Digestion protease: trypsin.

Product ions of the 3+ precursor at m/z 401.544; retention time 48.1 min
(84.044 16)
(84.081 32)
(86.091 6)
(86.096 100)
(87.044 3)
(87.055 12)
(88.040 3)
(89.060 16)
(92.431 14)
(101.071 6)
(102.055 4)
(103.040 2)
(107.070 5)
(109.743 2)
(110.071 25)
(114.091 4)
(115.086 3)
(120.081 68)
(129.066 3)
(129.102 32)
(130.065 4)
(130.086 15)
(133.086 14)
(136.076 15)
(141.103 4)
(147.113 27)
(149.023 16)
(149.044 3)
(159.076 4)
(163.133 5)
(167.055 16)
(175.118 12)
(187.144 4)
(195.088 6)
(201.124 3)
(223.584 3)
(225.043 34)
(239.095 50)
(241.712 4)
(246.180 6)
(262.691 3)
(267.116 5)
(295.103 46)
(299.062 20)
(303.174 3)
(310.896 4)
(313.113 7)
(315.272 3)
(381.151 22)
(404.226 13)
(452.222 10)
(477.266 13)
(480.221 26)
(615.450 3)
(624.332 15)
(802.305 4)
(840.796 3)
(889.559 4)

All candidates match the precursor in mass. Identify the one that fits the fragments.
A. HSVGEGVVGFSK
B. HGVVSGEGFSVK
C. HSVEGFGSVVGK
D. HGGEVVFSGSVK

Option: D; peptide: HGGEVVFSGSVK.

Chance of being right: 0.99
Annotated peaks: [(120.081, "Imm-F"), (84.081, "Imm-K-NH3"), (129.102, "y1-H2O"), (147.113, "y1"), (480.221, "b5"), (110.071, "Imm-H"), (381.151, "b4"), (84.044, "Imm-E-H2O"), (130.086, "y1-NH3"), (624.332, "y6"), (477.266, "y5"), (452.222, "a5"), (195.088, "b2"), (246.180, "y2"), (102.055, "Imm-E")]